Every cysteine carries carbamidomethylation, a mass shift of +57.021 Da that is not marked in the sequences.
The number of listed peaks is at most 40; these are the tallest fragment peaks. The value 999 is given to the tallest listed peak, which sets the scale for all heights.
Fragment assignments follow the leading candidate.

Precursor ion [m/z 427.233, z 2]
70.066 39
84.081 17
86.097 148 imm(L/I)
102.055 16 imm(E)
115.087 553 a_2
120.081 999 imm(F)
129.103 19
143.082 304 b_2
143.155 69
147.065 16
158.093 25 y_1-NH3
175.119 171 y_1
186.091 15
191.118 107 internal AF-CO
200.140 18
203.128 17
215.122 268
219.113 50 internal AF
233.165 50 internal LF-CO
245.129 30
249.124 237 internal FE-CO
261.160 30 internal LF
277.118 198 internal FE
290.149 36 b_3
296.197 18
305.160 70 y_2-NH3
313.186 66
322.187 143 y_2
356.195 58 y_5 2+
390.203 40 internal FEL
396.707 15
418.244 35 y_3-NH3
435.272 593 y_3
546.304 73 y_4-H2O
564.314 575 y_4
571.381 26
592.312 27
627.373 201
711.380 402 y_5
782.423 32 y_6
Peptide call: AAFELFR [confident]
PTMs: none | Chemical formula: C41H60N10O10 | Monoisotopic mass: 852.4494 Da | Matched intensity: 85% | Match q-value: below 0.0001 | From protein: Zn(2)-C6 fungal-type domain-containing protein (SMACR_01695, A0A8S9A1X3) | Location: 817-823 | Species: Sordaria macrospora

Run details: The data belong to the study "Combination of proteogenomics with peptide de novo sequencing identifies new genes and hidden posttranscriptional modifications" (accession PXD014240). Material from Sordaria macrospora was analysed. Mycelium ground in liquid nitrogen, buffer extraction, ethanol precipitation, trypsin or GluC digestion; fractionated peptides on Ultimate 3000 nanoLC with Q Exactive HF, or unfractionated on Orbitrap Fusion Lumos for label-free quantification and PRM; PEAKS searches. Sample conditions: strain: R19027 (wild type); genotype: wild type; genome: PRJNA391581; material: mycelium; time: 7 days; medium: BMM liquid medium; method: trypsin digestion, pH 8. Proteins were cut into peptides with trypsin.